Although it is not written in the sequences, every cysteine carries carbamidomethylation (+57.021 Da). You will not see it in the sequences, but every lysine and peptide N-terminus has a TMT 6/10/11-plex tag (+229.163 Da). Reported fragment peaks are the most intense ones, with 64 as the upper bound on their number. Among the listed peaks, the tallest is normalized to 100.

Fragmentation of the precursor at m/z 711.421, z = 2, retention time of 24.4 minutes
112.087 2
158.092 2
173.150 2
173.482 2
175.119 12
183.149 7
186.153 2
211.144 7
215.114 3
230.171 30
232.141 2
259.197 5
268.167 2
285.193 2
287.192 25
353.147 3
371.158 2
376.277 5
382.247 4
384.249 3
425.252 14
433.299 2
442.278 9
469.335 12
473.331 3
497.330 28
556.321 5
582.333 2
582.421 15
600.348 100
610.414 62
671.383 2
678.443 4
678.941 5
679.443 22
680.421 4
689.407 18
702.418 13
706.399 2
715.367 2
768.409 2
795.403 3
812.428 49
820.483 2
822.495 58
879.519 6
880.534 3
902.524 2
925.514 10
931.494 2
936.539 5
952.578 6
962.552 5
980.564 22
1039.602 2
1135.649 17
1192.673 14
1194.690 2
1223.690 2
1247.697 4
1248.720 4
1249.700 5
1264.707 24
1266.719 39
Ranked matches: {"GPLLPDGTPLGR": "99%"}
Chemical formula: C61[13C]4H109N16[15N]O18; Monoisotopic mass: 1420.8241 Da; Matched intensity: 72%; Backbone bonds with an ion: 9 of 11; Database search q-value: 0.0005; Measured neutral mass: 1420.827 Da
Marked peaks: 175.119: y1+ | 232.141: y2+ | 442.278: y4+ | 600.348: y6+ | 812.428: y8+ | 925.514: y9+ | 1135.649: y11+ | 287.192: b1+ | 384.249: b2+ | 497.330: b3+ | 610.414: b4+ | 822.495: b6+ | 879.519: b7+ | 980.564: b8+ | 158.092: y1-NH3+ | 215.114: y2-NH3+ | 425.252: y4-NH3+ | 582.333: y6-H2O+ | 795.403: y8-NH3+ | 962.552: b8-H2O+ | 259.197: a1+ | 469.335: a3+ | 582.421: a4+ | 702.418: precursor-H2O++ | 183.149: int(PL-CO) | 211.144: int(PL) | 268.167: int(PLG) | 371.158: int(PDGT) | 112.087: R-NH3 immonium | 230.171: intact tag

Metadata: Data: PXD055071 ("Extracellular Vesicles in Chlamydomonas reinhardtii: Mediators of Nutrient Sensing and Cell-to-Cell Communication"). Taxon: Chlamydomonas reinhardtii. Sample conditions: material: extracellular vesicles from culture medium. Proteins were proteolysed with trypsin. Spectra were acquired by HCD fragmentation; the instrument was Orbitrap Fusion.